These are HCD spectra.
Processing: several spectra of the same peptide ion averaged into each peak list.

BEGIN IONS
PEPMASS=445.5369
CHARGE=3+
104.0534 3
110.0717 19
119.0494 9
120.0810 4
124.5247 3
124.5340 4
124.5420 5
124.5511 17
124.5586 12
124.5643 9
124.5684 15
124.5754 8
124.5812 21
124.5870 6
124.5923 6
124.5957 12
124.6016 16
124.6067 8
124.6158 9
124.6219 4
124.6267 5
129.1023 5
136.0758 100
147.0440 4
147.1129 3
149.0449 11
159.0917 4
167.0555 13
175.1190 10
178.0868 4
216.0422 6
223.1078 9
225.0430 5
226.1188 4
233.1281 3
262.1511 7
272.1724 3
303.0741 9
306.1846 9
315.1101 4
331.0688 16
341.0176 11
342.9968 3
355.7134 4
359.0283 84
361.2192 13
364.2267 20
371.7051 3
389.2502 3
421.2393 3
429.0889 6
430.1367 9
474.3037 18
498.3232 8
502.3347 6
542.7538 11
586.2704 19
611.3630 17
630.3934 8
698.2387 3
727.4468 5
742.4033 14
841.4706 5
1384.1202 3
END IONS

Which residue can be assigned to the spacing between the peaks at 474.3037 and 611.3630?
A gap of 137.0593 fits histidine (H), residue mass 137.0589.

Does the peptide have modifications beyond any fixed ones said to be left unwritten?
Yes, this peptide has phosphorylation on Y3.

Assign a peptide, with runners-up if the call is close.
1. YSY[Phospho]VMHLVSR (0.90)
2. YS[Phospho]YVMHLVSR (0.05)

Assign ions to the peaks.
175.1190 = y1, 262.1511 = y2, 361.2192 = y3, 474.3037 = y4, 611.3630 = y5, 306.1846 = y5^2+, 742.4033 = y6, 371.7051 = y6^2+, 841.4706 = y7, 421.2393 = y7^2+, 542.7538 = y8^2+, 586.2704 = y9^2+, 223.1078 = a2, 430.1367 = SY[Phospho]V internal, 104.0534 = imm(M), 110.0717 = imm(H), 136.0758 = imm(Y), 216.0422 = imm(Y(ph))